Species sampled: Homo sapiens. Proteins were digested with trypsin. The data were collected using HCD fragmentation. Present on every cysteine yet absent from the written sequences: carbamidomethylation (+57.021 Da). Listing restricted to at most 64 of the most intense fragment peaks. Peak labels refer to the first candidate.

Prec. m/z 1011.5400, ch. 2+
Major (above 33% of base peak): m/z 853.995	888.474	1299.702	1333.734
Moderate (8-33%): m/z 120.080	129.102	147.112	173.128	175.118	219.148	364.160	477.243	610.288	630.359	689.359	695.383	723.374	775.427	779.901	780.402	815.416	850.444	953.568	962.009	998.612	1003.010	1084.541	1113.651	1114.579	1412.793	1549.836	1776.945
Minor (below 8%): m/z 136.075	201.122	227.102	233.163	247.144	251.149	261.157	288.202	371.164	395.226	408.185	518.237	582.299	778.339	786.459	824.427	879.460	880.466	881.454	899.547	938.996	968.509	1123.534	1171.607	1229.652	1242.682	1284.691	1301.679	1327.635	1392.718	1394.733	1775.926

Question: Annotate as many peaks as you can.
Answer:
147.112 y1 +K
630.359 y6
786.459 y7 +R
899.547 y8 +L
998.612 y9 +V
1113.651 y10 +D
1242.682 y11 +E
1299.702 y12 +G
1412.793 y13 +I
1549.836 y14 +H
775.427 y14(2+)
1775.926 y16 +PE
888.474 y16(2+)
962.009 y17(2+) +F
247.144 b2 +VF
610.288 b5 +PEH
723.374 b6 +I
780.402 b7 +G
1123.534 b10 +EDV
1392.718 b12 +LR
129.102 y1-H2O
201.122 y2-NH3
879.460 y16-H2O(2+)
219.148 a2
582.299 a5
695.383 a6
1003.010 p-NH3(2+)
227.102 PE internal
251.149 HI internal
364.160 PEH internal
477.243 PEHI internal
120.080 imm. F

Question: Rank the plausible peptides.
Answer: VFPEHIGEDVLRPAMLAK (very strong)

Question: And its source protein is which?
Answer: KIF-binding protein (KIFBP, Q96EK5), residues 530 to 547.

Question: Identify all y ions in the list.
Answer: y1, y6, y7, y8, y9, y10, y11, y12, y13, y14, y16 and y17.

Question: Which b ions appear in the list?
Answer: b2, b5, b6, b7, b10 and b12.